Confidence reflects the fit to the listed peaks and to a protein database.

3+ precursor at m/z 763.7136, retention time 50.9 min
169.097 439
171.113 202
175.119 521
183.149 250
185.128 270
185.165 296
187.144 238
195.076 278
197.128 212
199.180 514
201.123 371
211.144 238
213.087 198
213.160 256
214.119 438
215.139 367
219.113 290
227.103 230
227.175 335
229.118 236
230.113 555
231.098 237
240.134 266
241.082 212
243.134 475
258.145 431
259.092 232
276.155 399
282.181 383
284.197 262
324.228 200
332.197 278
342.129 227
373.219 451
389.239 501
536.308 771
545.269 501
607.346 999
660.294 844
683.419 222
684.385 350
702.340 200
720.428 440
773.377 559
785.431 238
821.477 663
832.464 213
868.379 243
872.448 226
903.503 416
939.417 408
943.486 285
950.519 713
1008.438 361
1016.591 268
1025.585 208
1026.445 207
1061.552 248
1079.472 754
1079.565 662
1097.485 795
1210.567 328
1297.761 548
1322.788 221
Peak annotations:
y2 +EK	276.155
y3 +L	389.239
y4 +F	536.308
y5 +A	607.346
y6 +I	720.428
y7 +T	821.477
y8 +E	950.519
y9 +E	1079.565
b2 +VN	214.119
b8	868.379
b9 +A	939.417
b10 +S	1026.445
b11 +A	1097.485
b12 +I	1210.567
y2-H2O	258.145
y9-H2O	1061.552
b10-H2O	1008.438
b11-H2O	1079.472
internal ASA	230.113
internal IAF	332.197
Ranking:
1. VNASEHTEASAIEETIAFLEK [99%]
Monoisotopic mass: 2288.1172 Da
Precursor mass error: +0.8 ppm
Intensity explained: 42%
Cleavages seen: 13 of 20
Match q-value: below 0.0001
Protein: Oligoribonuclease (orn, B6EMR3)
Residues: 75-95
Taxon: Aliivibrio salmonicida
Neutral mass: 2288.119 Da

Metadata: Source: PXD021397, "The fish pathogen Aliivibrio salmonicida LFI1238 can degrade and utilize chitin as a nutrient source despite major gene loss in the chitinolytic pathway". The sample was prepared from Aliivibrio salmonicida LFI1238. Recorded for this sample: strain: LFI1238; medium: minimal medium with 1% beta-chitin as sole carbon source; time: mid-exponential phase. Protease: trypsin. Precursors were fragmented using HCD; instrument: Q Exactive.